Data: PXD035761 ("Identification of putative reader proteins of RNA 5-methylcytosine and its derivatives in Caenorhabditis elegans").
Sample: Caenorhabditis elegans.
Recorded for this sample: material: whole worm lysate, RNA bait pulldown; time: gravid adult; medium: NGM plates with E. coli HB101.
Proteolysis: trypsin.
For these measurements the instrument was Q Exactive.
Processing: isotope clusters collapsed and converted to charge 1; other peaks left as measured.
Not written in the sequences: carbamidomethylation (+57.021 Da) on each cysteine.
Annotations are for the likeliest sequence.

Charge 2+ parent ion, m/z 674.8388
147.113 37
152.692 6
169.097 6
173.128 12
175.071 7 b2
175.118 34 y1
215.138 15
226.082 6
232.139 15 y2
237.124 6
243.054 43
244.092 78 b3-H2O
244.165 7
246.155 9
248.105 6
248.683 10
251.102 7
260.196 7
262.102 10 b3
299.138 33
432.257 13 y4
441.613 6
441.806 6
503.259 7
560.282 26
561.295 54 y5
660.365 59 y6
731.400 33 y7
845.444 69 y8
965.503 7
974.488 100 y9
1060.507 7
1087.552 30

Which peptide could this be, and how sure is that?
1) SSSIENAVESIGR | 0.99

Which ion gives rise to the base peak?
The peak at m/z 974.488 belongs to y9, i.e. the last 9 residues (ENAVESIGR), charge 1+.

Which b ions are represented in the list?
b2 and b3.